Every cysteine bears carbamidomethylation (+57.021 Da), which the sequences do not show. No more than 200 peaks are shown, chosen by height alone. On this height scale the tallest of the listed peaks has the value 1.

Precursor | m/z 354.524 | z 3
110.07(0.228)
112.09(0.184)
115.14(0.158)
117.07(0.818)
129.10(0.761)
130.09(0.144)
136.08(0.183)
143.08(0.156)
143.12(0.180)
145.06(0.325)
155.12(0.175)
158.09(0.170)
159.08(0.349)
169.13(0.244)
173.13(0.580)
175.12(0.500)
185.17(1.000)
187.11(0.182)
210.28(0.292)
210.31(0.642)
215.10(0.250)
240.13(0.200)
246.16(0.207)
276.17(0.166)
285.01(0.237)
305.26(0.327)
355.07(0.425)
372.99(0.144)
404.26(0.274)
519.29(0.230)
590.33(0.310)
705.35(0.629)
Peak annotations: 175.12 (y1+), 276.17 (y2+), 404.26 (y3+), 519.29 (y4+), 590.33 (y5+), 705.35 (y6+), 145.06 (b2+), 158.09 (y1-NH3+), 240.13 (b3-H2O+), 117.07 (a2+), 112.09 (imm(R-NH3))
Putative peptide: GSLVDADKTR
How sure: 0.99
Not ruled out: n/a
Mods: none
Theoretical neutral mass: 1060.5513 Da
Backbone bonds with an ion: 7 of 9
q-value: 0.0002
From protein: Alanine--tRNA ligase (alaS, Q0K823)
Position in protein: 586-595
Observed mass: 1060.550 Da

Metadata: The sample comes from Cupriavidus necator H16. Sample conditions: strain: Re2058/pCB113 (derived from H16); material: promoter pull-down eluate from crude protein extract; medium: mineral salts medium with canola oil and urea; treatment: promoter DNA pull-down. The sample was digested using trypsin. Which instrument? Q Exactive HF. Fragment peaks have been charge-reduced to 1+ wherever their charge could be determined.